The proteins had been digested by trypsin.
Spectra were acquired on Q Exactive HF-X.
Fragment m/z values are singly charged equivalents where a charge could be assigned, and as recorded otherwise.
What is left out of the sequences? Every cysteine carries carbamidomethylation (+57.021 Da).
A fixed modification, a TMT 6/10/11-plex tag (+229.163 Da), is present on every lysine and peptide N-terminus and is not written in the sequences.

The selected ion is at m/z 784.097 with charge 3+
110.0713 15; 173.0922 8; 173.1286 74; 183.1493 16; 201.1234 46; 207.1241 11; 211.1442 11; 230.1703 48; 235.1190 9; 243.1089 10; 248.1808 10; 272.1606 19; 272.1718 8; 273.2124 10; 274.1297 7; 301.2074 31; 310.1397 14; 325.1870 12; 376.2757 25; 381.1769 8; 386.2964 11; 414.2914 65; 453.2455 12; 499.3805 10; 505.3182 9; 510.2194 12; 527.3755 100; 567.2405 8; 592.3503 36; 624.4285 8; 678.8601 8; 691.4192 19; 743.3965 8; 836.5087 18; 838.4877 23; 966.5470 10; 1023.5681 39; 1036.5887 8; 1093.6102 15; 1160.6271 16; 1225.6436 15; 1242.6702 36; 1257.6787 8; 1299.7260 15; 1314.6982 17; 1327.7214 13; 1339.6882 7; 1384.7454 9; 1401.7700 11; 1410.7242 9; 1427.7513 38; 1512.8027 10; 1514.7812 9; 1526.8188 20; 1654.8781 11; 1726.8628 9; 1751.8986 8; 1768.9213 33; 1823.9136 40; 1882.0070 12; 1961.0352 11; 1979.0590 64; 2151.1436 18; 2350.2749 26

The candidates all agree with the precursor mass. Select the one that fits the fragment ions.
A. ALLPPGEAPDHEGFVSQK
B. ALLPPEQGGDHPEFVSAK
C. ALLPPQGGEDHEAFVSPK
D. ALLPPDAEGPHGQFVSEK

(D)
The b and y ions that match come to 10 for A, 7 for B, 7 for C and 23 for D.

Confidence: near certain, 99%
Fragment annotation:
110.0713  Imm-H
183.1493  int(LP-CO)
207.1241  int(PH-CO)
211.1442  int(LP)
230.1703  tag ion
235.1190  int(PH)
273.2124  a(1)
301.2074  b(1)
310.1397  int(PPD)
376.2757  y(1)
381.1769  int(PPDA)
386.2964  a(2)
414.2914  b(2)
499.3805  a(3)
505.3182  y(2)
510.2194  int(PPDAE)
527.3755  b(3)
567.2405  int(PPDAEG)
592.3503  y(3)
624.4285  b(4)
691.4192  y(4)
836.5087  b(6)
838.4877  y(5)
966.5470  y(6)
1023.5681  y(7)
1036.5887  b(8)
1093.6102  b(9)
1160.6271  y(8)
1257.6787  y(9)
1299.7260  a(11)
1314.6982  y(10)
1327.7214  b(11)
1384.7454  b(12)
1512.8027  b(13)
1514.7812  y(12)
1726.8628  y(14)
1823.9136  y(15)
2350.2749  p